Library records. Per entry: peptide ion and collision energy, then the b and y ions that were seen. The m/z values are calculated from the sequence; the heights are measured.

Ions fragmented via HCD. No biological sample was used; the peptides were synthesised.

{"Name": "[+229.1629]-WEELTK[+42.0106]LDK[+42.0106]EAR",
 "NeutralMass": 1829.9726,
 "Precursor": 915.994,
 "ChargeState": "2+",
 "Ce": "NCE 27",
 "peak_mz": [175.119,246.156,375.199,416.250,545.304,660.331,674.335,773.415,787.419,793.419,888.466,943.521,1044.568,1058.572,1157.652,1171.656,1286.695,1415.738,1456.788,1585.831],
 "ab": [16.0,33.0,4.0,25.0,100.0,9.0,20.0,8.0,13.0,1.0,8.0,6.0,8.0,7.0,7.0,6.0,24.0,5.0,1.0,2.0],
 "annotation": ["y1","y2","y3","b1","y4","y5","b3","y6","b4","b10^2","b5","y7","y8","b6","y9","b7","y10","y11","b9","b10"]}

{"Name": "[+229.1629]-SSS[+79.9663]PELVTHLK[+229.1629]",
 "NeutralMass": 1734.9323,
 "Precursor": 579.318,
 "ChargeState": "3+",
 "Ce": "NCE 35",
 "peak_mz": [313.713,317.202,364.237,376.276,404.234,413.771,470.313,489.360,571.233,583.361,624.297,626.419,727.466,797.328,826.535,910.412,939.619,1009.480],
 "ab": [59.0,7.0,27.0,96.0,4.0,9.0,11.0,100.0,8.0,20.0,3.0,47.0,45.0,44.0,10.0,19.0,2.0,5.0],
 "annotation": ["y3^2","b1","y4^2","y1","b2","y5^2","y6^2","y2","b3","y8^2","b9^2","y3","y4","b5","y5","b6","y6","b7"]}

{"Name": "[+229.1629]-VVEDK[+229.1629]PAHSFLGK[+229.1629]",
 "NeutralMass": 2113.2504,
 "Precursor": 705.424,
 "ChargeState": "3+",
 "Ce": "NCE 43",
 "peak_mz": [329.239,376.276,428.307,433.297,515.321,546.381,557.350,563.847,599.366,667.895,672.377,693.450,780.482,917.541,988.578,1085.630],
 "ab": [100.0,36.0,38.0,53.0,16.0,34.0,27.0,8.0,9.0,8.0,91.0,24.0,35.0,12.0,6.0,9.0],
 "annotation": ["b1","y1","b2","y2","b5^2","y3","b3","b6^2","b7^2","b8^2","b4","y4","y5","y6","y7","y8"]}

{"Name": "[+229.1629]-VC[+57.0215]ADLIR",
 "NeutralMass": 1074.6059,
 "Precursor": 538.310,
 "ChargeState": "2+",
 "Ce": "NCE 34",
 "peak_mz": [175.119,288.203,329.239,401.287,489.269,516.314,560.306,587.351,675.333,747.382,788.417,901.501],
 "ab": [87.0,5.0,20.0,100.0,8.0,4.0,6.0,4.0,84.0,14.0,35.0,12.0],
 "annotation": ["y1","y2","b1","y3","b2","y4","b3","y5","b4","y6","b5","b6"]}